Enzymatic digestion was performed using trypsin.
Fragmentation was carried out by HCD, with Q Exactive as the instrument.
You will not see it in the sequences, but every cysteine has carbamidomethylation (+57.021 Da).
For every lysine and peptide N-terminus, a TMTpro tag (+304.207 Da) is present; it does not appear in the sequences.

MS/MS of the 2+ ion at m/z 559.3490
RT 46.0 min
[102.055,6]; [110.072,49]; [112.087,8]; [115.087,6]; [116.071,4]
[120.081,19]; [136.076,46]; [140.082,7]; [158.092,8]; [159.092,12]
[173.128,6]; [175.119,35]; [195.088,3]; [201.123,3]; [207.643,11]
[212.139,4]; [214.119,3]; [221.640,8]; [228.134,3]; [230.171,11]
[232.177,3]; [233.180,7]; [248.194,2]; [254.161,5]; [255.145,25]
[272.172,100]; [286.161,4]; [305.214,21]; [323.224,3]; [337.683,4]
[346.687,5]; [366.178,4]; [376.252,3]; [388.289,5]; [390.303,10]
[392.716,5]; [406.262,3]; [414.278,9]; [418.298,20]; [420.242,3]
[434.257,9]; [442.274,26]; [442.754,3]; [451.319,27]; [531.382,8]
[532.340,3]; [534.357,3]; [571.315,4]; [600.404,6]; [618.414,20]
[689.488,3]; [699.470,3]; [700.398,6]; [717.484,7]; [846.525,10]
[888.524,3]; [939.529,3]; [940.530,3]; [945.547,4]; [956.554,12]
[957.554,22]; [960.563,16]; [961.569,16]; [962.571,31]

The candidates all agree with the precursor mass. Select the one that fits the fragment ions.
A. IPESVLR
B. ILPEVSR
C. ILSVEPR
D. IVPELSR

Candidate C. Number of matched b and y ions: 3 for A, 4 for B, 8 for C and 3 for D.

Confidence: 0.95
What each peak is: {"102.055": "imm. E", "112.087": "imm. R-NH3", "158.092": "y1-NH3", "175.119": "y1", "254.161": "y2-H2O", "255.145": "y2-NH3", "272.172": "y2", "305.214": "whole tag", "390.303": "a1", "418.298": "b1", "531.382": "b2", "600.404": "b3-H2O", "618.414": "b3", "689.488": "a4", "699.470": "b4-H2O", "700.398": "y6", "717.484": "b4", "846.525": "b5"}